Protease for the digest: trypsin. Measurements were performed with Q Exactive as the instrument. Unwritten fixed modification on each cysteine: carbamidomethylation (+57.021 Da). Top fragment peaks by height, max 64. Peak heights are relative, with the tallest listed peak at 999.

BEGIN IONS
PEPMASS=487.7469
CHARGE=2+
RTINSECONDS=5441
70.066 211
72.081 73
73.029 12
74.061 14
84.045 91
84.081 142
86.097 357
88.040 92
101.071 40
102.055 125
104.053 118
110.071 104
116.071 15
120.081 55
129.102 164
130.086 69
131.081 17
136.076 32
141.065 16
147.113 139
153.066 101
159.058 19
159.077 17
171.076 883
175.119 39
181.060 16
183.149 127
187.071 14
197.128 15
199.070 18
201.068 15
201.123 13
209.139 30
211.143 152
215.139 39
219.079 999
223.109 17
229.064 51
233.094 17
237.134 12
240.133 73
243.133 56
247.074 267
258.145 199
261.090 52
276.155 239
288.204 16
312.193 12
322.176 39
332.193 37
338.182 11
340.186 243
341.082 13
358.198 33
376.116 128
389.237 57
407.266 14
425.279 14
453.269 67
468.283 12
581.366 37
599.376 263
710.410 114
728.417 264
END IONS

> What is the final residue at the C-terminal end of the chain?
Lysine, symbol K.

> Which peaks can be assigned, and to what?
y1 +K	147.113
y2 +E	276.155
y3 +I	389.237
y5 +LP	599.376
y6 +E	728.417
b2 +DM	247.074
b3 +E	376.116
y1-H2O	129.102
y1-NH3	130.086
y2-H2O	258.145
y4-H2O	468.283
y5-H2O	581.366
y6-H2O	710.410
b2-H2O	229.064
a1	88.040
a2	219.079
int(LP-CO)	183.149
int(LP)	211.143
int(EL-CO)	215.139
int(ME-CO)	233.094
int(EL)	243.133
int(ME)	261.090
int(ELP-H2O)	322.176
int(ELP)	340.186
int(ELPI)	453.269
imm(P)	70.066
imm(E-H2O)	84.045
imm(K-NH3)	84.081
imm(L/I)	86.097
imm(E)	102.055
imm(M)	104.053

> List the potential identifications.
DMELPIEK [firm, 99%]